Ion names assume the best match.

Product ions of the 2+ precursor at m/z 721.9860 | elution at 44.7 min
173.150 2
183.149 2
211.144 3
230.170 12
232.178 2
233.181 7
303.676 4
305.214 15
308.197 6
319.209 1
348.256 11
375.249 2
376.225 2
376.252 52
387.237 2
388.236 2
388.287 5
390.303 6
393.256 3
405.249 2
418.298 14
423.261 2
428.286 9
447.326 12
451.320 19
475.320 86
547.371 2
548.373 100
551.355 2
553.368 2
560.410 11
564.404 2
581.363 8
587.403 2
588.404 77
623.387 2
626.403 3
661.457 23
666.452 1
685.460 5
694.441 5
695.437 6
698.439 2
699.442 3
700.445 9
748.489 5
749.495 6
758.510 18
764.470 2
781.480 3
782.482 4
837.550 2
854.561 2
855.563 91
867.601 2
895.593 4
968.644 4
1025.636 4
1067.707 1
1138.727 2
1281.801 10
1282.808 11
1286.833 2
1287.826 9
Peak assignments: 451.320 y1 +K[TMTpro] | 548.373 y2 +P | 661.457 y3 +L | 758.510 y4 +P | 855.563 y5 +P | 428.286 y5++ | 968.644 y6 +L | 1067.707 y7 +V | 376.252 b1 +[TMTpro]-A | 475.320 b2 +V | 588.404 b3 +L | 685.460 b4 +P | 895.593 b6 +PL | 348.256 a1 | 447.326 a2 | 560.410 a3 | 867.601 a6 | 183.149 int. LP-CO | 211.144 int. LP | 308.197 int. LPP | 405.249 int. PPLP | 305.214 whole tag
Match: [TMTpro]-AVLPPLPK[TMTpro] 0.99
Chemical formula: C57[13C]14H121N11[15N]4O15
Cleavages seen: 7 of 7
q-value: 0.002
Taxon: Homo sapiens
Observed mass: 1441.957 Da
Order not fixed by the main ion series: none

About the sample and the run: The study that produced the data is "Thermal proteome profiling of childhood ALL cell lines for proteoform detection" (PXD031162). Species: Homo sapiens. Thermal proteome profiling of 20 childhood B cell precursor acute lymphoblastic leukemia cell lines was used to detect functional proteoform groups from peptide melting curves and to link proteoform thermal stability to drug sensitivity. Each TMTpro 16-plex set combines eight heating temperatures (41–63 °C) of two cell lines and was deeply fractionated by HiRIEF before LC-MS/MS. Sample details: material: cells; health: childhood B cell precursor acute lymphoblastic leukemia; extract: soluble protein after heat treatment; fraction: 56. Digestion enzyme: trypsin. The measurements used Q Exactive HF as the mass spectrometer and HCD for fragmentation.